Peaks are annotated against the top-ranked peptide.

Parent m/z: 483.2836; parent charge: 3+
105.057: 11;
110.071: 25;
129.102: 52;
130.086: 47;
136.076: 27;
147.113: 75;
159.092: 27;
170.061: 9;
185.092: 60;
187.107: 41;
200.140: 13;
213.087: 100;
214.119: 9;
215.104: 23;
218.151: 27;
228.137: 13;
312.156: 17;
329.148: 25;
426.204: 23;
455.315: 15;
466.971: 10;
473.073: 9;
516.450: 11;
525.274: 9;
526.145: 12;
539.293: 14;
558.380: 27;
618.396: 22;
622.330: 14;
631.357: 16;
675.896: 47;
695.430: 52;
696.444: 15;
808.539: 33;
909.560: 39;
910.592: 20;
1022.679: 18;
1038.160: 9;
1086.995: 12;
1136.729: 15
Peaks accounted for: y1+ (147.113), y2+ (218.151), y5+ (558.380), y6+ (695.430), y8+ (909.560), y12++ (675.896), b2+ (213.087), b3+ (312.156), b4+ (426.204), b5+ (539.293), y1-H2O+ (129.102), y1-NH3+ (130.086), y2-H2O+ (200.140), b6-H2O+ (622.330), a2+ (185.092), internal DV-CO (187.107), internal VN (214.119), internal DV (215.104), internal NL (228.137), internal DVN (329.148), H immonium (110.071)
Sequence: PDVNLTIHRLAAK
Match confidence: 0.99
Mods: none
Elemental formula: C64H110N20O18
Matched intensity: 71%
Backbone bonds with an ion: 9 of 12
Residues the ladder does not order: T6-I7, R9-A11

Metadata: The sample material stems from Homo sapiens. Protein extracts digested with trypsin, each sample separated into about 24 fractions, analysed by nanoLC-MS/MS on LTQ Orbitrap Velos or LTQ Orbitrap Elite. The protease here was trypsin. Fragmentation | HCD.